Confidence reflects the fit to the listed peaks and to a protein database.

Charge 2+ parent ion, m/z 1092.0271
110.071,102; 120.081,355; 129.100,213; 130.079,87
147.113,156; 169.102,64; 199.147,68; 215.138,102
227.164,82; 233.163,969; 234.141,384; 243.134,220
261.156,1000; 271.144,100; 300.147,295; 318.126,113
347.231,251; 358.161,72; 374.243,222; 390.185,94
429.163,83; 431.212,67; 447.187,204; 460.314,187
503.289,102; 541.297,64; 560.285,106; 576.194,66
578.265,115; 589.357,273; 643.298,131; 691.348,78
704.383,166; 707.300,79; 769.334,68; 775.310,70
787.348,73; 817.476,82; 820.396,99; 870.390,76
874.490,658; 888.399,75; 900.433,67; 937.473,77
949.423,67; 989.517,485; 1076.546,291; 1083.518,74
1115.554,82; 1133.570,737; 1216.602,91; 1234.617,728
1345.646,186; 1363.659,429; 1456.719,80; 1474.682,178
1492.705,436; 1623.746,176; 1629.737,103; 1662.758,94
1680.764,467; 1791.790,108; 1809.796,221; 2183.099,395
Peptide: FIIEGMEETGSN[+0.9840]GLDELISK
Est. probability: 0.99
Mods: deamidation on N12; Molecular formula: C94H151N21O36S; Mass error: +2.1 ppm; Matched intensity: 73%; Backbone bonds with an ion: 17 of 19; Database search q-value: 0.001; Order taken from the database: F1-I2, I18-S19
Fragment annotation:
immonium F: 120.081
y1: 147.113
int(IE-CO): 215.138
a2: 233.163
int(IE): 243.134
b2: 261.156
y3: 347.231
int(LDE): 358.161
b3: 374.243
y4: 460.314
b4: 503.289
y5: 589.357
b6: 691.348
y6: 704.383
y7: 817.476
b7: 820.396
y8: 874.490
b8: 949.423
y9: 989.517
y10: 1076.546
prec-NH3++: 1083.518
y11-H2O: 1115.554
y11: 1133.570
y12-H2O: 1216.602
y12: 1234.617
y13-H2O: 1345.646
y13: 1363.659
y14-H2O: 1474.682
y14: 1492.705
y15: 1623.746
y16-H2O: 1662.758
y16: 1680.764
y17-H2O: 1791.790
y17: 1809.796

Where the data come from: Organism(s): Acipenser baerii. Sample conditions: material: seminal plasma; treatment: LH-RH injection. Digestion: trypsin. MS used: Orbitrap Exploris 480.